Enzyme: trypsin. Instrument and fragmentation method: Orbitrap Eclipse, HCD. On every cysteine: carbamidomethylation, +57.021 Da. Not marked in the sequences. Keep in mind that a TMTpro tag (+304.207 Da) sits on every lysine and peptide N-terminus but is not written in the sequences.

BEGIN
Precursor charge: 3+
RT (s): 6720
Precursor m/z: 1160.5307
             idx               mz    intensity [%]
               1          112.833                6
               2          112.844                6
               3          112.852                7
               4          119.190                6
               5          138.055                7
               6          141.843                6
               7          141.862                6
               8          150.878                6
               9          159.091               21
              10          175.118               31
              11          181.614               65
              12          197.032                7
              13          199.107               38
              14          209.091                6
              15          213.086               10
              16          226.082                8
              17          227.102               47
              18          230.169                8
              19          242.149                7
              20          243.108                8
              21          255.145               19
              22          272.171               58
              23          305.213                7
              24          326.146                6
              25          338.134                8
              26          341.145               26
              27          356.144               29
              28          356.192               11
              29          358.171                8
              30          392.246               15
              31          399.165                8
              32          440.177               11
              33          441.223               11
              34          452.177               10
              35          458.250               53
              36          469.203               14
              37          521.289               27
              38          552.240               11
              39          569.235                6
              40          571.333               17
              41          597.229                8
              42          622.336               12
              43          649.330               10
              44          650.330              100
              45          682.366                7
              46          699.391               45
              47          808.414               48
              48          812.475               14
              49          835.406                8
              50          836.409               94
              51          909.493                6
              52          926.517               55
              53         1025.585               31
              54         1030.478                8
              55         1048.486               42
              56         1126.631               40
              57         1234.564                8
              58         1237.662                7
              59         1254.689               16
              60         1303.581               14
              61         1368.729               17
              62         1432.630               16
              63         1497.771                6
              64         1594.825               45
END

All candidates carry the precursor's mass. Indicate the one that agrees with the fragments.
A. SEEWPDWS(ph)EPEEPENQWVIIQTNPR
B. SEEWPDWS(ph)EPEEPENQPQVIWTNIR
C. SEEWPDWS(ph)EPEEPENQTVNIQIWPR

C, that is, SEEWPDWS(ph)EPEEPENQTVNIQIWPR. Looking at matched b and y ions, we get 13 for A, 12 for B and 19 for C.

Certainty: confident
Peak identities:
159.091,W immonium
175.118,y1
199.107,int EP-CO
209.091,int EP-H2O
213.086,int PD
227.102,int EP
242.149,int IQ
243.108,int NQ
255.145,y2-NH3
272.171,y2
305.213,tag ion
338.134,int EPE-H2O
341.145,int PEN
356.144,int EPE
356.192,int NIQ
392.246,b1
399.165,int WPD
441.223,y3-NH3
458.250,y3
469.203,int PENQ
521.289,b2
571.333,y4
622.336,a3
650.330,b3
682.366,y5-NH3
699.391,y5
808.414,a4
812.475,y6
836.409,b4
909.493,y7-NH3
926.517,y7
1025.585,y8
1030.478,b6-H2O
1048.486,b6
1126.631,y9
1234.564,b7
1237.662,y10-NH3
1254.689,y10
1303.581,b8-H3PO4
1368.729,y11
1432.630,b9-H3PO4
1497.771,y12
1594.825,y13